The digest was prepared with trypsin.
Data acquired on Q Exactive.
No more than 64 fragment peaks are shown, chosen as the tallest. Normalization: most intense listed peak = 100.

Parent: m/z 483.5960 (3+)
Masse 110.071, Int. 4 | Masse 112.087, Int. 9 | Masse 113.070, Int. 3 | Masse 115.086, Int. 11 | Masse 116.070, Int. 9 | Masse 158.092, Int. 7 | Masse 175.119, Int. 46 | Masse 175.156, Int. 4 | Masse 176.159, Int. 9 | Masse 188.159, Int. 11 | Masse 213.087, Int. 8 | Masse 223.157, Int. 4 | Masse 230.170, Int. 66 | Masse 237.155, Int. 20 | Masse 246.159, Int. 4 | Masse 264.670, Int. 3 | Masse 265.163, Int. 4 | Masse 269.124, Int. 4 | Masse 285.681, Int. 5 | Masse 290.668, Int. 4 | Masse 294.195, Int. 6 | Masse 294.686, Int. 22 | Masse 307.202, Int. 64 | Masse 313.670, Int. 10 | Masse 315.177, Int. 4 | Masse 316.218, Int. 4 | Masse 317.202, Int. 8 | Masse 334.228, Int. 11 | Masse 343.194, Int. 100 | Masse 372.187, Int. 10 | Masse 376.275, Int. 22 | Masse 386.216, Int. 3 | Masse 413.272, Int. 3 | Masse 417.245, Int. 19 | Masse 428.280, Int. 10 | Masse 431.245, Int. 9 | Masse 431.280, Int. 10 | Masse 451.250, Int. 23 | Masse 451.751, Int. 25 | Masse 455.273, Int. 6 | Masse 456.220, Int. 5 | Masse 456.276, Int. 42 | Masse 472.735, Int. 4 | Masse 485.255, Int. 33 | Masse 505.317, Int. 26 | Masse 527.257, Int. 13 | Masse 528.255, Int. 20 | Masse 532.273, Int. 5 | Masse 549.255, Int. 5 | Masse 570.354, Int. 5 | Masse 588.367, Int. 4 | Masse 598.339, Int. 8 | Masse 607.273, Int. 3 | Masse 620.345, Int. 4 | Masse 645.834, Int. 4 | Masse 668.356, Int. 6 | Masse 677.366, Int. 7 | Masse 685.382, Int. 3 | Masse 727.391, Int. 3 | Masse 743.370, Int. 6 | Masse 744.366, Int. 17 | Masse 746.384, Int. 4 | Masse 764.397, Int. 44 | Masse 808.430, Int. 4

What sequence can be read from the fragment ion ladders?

Precursor neutral mass is 1447.766 Da (m/z 483.5960, charge state 3+).

y ladder as read from the C-terminus, with water plus a proton (19.018) as the base:
y1 376.275: +357.257 = K(+229.16)
y2 505.317: +129.042 = E
y3 620.345: +115.028 = D
y4 677.366: +57.021 = G
y5 764.397: +87.031 = S
From the final y ion to the whole peptide (MH+): 684.38 = a stretch of undetermined residues

Reading from the N-terminal end, the b series starts at a proton (1.007):
b1 317.202: +316.195 = S with the terminal +229.16
b3 570.354: +253.152 = maybe P + R; order not shown
b4 685.382: +115.028 = possibly D

The steps fix [TMT6plex]-S<253.152><115.028>SGDEK[TMT6plex], where a mass stands for residues that they leave open.

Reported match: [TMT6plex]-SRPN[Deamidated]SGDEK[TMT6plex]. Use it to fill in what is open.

The gap of 253.152 is RP, calculated 253.154.
The gap of 115.028 is N[Deamidated], calculated 115.027.
Total: 1447.767 Da calculated, 1447.766 Da from the precursor.

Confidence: high
Peaks accounted for: 112.087 Imm-R-NH3, 230.170 whole tag, 237.155 b2^2, 285.681 b3^2, 317.202 b1, 343.194 b4^2, 376.275 y1, 456.220 internal RPN[Deamidated]S, 456.276 b2-NH3, 472.735 b7^2, 505.317 y2, 528.255 b8-H2O^2, 570.354 b3, 620.345 y3, 668.356 b4-NH3, 677.366 y4, 685.382 b4, 746.384 y5-H2O, 764.397 y5